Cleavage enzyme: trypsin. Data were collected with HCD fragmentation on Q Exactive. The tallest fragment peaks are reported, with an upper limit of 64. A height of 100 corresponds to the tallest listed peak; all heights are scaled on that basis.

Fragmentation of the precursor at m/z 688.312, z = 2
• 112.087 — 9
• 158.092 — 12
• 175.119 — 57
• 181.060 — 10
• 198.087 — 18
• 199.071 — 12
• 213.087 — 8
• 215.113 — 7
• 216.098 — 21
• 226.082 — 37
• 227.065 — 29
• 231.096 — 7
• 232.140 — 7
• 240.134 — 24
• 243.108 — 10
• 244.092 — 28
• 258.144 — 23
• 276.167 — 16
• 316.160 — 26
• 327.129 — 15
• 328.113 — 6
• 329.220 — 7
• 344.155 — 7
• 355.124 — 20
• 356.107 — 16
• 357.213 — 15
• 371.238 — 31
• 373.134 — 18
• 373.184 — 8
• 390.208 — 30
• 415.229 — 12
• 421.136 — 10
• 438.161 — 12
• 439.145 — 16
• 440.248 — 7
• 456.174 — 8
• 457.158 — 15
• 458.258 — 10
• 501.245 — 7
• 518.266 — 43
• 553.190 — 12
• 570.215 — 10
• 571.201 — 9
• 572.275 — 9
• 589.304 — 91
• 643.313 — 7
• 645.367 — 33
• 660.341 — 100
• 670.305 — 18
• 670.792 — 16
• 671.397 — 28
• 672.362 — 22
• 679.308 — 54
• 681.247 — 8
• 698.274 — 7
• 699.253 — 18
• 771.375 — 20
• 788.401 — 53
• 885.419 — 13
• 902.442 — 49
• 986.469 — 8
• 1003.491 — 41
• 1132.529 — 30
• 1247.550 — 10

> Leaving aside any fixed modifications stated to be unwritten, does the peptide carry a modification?
No modifications to list.

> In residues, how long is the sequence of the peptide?
Peptide length = 12 residues.

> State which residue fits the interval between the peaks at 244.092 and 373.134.
Observed 129.042, residue mass 129.043, matched to glutamate (E).

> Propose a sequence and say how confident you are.
QDETNQAAQNTR
P(correct): 99%

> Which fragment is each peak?
y1 175.119, y2 276.167, y3 390.208, y4 518.266, y5 589.304, y6 660.341, y7 788.401, y8 902.442, y9 1003.491, y10 1132.529, y11 1247.550, b2 244.092, b3 373.134, y1-NH3 158.092, y3-NH3 373.184, y4-NH3 501.245, y5-NH3 572.275, y6-NH3 643.313, y7-NH3 771.375, y8-NH3 885.419, y9-NH3 986.469, b2-H2O 226.082, b2-NH3 227.065, b3-H2O 355.124, b3-NH3 356.107, b4-H2O 456.174, b4-NH3 457.158, b5-H2O 570.215, b5-NH3 571.201, b6-H2O 698.274, b6-NH3 699.253, a2 216.098, prec-H2O++ 679.308, int. ET-H2O 213.087, int. NQ-CO 215.113, int. ET 231.096, int. NQ 243.108, int. TNQ 344.155, imm(R-NH3) 112.087

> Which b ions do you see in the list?
b2 and b3.

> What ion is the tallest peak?
m/z 660.341 is identified as y6, representing the last 6 residues (AAQNTR), charge 1+.

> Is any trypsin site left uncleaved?
Zero.